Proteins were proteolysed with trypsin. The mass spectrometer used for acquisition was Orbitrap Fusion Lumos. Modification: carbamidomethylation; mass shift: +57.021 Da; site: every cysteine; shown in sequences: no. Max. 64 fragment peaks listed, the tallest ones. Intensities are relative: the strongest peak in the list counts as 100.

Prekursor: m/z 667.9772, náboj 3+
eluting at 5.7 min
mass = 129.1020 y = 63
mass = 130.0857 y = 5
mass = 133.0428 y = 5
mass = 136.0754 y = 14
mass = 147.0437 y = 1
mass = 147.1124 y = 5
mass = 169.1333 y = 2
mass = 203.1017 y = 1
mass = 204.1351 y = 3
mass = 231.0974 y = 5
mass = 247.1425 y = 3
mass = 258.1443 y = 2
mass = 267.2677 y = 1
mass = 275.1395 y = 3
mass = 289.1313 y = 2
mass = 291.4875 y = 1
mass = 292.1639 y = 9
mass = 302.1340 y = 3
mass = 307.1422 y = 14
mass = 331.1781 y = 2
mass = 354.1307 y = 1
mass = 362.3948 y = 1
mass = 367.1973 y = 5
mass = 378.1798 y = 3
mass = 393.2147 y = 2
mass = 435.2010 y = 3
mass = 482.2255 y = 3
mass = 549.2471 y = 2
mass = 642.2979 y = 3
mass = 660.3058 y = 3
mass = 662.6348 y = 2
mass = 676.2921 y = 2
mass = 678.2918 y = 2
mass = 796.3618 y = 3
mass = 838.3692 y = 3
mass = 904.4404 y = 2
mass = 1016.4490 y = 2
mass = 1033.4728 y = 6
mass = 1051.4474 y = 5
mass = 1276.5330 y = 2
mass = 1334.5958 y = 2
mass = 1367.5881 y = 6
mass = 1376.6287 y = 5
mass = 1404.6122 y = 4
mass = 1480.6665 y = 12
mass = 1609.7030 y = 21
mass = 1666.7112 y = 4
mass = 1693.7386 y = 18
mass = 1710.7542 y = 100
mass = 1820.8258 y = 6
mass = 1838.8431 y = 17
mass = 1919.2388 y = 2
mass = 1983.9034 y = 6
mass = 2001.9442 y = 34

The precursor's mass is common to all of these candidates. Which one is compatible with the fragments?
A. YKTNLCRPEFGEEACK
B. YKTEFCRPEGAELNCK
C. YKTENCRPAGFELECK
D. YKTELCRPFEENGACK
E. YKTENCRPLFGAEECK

Selected: D, YKTELCRPFEENGACK.

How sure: 0.99
Annotation: y14 1710.75; y1-H2O 129.10; y13 1609.70; y14-NH3 1693.74; y15 1838.84; immonium Y 136.08; y2 307.14; y12 1480.67; b2 292.16; y15-H2O 1820.83; y11 1367.59; immonium C(cam) 133.04; y1 147.11; y9 1051.45; y1-NH3 130.09; internal TE 231.10; b2-NH3 275.14; y13-H2O++ 796.36; y4 435.20; y3 378.18; y6 678.29; b3 393.21; y2-H2O 289.13; y5 549.25; internal TE-CO 203.10